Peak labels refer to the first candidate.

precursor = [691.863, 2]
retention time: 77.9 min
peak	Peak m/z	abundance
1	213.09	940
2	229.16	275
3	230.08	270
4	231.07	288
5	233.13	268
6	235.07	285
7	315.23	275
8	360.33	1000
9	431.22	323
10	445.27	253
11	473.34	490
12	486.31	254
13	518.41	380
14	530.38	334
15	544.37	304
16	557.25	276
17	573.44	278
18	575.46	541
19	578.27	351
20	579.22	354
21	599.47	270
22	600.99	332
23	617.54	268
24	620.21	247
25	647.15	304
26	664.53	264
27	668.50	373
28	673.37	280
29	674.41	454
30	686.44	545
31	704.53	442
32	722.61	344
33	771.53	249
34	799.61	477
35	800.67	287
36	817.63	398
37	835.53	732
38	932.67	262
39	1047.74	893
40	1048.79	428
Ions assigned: b2 213.09; b3 360.33; a4 445.27; b4 473.34; b5 530.38; b6-H2O 599.47; b6 617.54; b7-H2O 686.44; b7 704.53; b8-H2O 799.61; b8-H2O 13C 800.67; b8 817.63; b9 932.67; b10 1047.74; b10 13C 1048.79
Interpretation: IVFLGSSIDDFVA - 99%
PTMs: none
Chemical formula: C65H99N13O20
Calculated monoisotopic mass: 1381.7129 Da
Share of listed intensity explained: 47%
Cleavages seen: 9 of 12
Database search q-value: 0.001
Observed mass: 1381.711 Da
Cleavage: one end was not made by the enzyme

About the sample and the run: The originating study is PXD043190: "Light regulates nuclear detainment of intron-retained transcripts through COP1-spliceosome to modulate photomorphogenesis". Sampled organism(s): Arabidopsis thaliana. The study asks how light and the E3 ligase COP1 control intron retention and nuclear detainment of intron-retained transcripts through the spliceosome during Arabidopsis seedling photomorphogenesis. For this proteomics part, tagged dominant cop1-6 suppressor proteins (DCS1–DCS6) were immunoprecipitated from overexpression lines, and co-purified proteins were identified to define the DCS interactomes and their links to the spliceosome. The sample: genotype: DCS4 overexpression (Flag tag); treatment: immunoprecipitation bait DCS4 (Flag tag). Protease for the digest: trypsin. Recorded with HCD fragmentation (instrument: Orbitrap Fusion). Low-resolution MS/MS; allow 0.5 m/z on fragment masses.